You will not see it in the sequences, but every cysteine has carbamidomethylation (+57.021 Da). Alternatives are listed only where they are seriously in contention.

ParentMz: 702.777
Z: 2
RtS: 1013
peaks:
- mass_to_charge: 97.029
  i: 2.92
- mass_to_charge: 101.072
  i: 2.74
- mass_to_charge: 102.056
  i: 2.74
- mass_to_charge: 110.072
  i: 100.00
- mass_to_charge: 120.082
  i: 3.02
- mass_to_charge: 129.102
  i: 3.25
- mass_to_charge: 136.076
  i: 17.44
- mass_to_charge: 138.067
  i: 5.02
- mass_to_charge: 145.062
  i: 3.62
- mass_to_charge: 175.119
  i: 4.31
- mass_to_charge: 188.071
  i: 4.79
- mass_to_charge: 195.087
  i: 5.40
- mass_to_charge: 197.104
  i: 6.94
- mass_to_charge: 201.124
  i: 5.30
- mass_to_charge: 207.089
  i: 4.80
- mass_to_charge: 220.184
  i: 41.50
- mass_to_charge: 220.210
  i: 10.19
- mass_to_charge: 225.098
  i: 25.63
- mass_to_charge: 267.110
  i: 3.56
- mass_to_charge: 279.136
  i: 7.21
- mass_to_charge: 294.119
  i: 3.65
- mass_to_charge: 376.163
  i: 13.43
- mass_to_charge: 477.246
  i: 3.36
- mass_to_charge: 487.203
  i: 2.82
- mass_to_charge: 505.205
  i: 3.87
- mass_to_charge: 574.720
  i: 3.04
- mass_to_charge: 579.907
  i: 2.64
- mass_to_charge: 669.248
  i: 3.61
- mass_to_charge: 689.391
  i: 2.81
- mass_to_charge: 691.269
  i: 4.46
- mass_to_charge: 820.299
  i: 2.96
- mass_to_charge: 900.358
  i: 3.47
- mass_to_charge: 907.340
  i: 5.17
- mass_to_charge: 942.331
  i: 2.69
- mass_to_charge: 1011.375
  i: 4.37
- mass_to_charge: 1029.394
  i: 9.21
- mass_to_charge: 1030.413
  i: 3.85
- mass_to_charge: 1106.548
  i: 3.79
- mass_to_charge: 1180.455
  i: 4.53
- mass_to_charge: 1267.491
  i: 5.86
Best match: HSSWSEGEEHGY
Certainty: very strong, 99%
Formula: C60H77N17O23; Calculated monoisotopic mass: 1403.5378 Da; Protein match: Filaggrin-2 (FLG2, Q5D862)
Fragment matches: 376.163 (y3), 505.205 (y4), 691.269 (y6), 907.340 (y8), 1180.455 (y10), 1267.491 (y11), 225.098 (b2), 900.358 (b8), 1029.394 (b9), 207.089 (b2-H2O), 294.119 (b3-H2O), 1011.375 (b9-H2O), 574.720 (b10-H2O++), 197.104 (a2), 195.087 (int HG), 267.110 (int EH), 102.056 (immonium E), 110.072 (immonium H), 136.076 (immonium Y)

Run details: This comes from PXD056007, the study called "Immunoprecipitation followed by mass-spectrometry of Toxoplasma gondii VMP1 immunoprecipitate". The sample derives from Toxoplasma gondii RH. Conditions of this sample: strain: RH TIR1; material: tachyzoites grown in human foreskin fibroblasts; genotype: VMP1 auxin-inducible degron, HA-tagged; treatment: no auxin (IAA); time: 48 h post-infection; extract: anti-HA immunoprecipitate. Cleavage enzyme: trypsin. Run on Q Exactive HF, fragmented with HCD.